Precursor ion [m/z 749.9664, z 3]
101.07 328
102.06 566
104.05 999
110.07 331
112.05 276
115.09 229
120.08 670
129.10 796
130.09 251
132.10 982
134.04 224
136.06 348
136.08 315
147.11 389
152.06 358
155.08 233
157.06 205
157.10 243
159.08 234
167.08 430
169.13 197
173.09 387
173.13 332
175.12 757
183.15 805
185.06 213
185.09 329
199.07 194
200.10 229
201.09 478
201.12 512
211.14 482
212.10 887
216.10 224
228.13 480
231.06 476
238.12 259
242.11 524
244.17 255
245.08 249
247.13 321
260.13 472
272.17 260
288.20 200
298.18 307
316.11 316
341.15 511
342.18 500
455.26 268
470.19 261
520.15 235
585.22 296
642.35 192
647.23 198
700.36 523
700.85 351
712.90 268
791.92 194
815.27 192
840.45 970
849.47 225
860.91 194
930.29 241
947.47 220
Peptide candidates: {"AEMDEAAQMPLPNEEDDDDL": 0.60}
What each peak is: 104.05 imm(M), 132.10 y1, 102.06 imm(E), 201.09 b2, 173.09 a2, 101.07 imm(Q), 647.23 b6

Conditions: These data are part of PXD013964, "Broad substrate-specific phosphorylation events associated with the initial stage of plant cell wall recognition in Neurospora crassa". Organism: Neurospora crassa. Sample conditions: strain: FGSC 2489; genotype: wild type; medium: Vogel's salts, pre-grown on 2% sucrose; treatment: D-galacturonic acid + L-rhamnose; dose: 1 mM each; time: 2 minute; extract: IMAC phosphopeptide enrichment. The digesting enzyme was trypsin. Instrument | Q Exactive.